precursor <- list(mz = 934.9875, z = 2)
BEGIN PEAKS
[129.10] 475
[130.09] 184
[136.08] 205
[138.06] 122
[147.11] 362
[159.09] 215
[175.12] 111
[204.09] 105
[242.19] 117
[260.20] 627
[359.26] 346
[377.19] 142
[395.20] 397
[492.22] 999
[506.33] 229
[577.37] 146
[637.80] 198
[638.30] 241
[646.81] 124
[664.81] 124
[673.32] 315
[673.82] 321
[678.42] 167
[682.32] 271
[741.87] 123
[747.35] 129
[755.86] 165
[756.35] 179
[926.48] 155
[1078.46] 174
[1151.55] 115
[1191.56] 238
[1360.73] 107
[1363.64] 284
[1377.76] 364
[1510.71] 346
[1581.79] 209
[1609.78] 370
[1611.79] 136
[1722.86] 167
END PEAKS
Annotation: 147.11 y1 +K, 260.20 y2 +L, 359.26 y3 +V, 506.33 y4 +F, 577.37 y5 +A, 678.42 y6 +T, 1377.76 y12, 377.19 b3 +YGR, 492.22 b4 +N(deam), 1191.56 b10, 646.81 b11^2+ +T, 1363.64 b12 +A, 682.32 b12^2+, 1510.71 b13 +F, 755.86 b13^2+, 1609.78 b14 +V, 1722.86 b15 +L, 129.10 y1-18, 130.09 y1-17, 242.19 y2-18, 1360.73 y12-17, 637.80 b11-18^2+, 638.30 b11-17^2+, 673.32 b12-18^2+, 1581.79 a14, 926.48 precursor-17^2+, 136.08 immonium Y, 159.09 immonium W, 673.82 b12-18^2+ isotope, 756.35 b13^2+ isotope
Hits:
1) YGRN(deam)QGNTWLTAFVLK, 0.95
PTMs: deamidation on N4 | Calculated monoisotopic mass: 1867.9581 Da | Mass error: +1.3 ppm | Matched intensity: 84% | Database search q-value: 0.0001 | Measured neutral mass: 1867.960 Da | Residues whose order the peaks leave open: Y1-R3, Q5-L10

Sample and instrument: In terms of species, the sample is from Homo sapiens. The proteins underwent trypsin digestion. MS used: Q Exactive HF.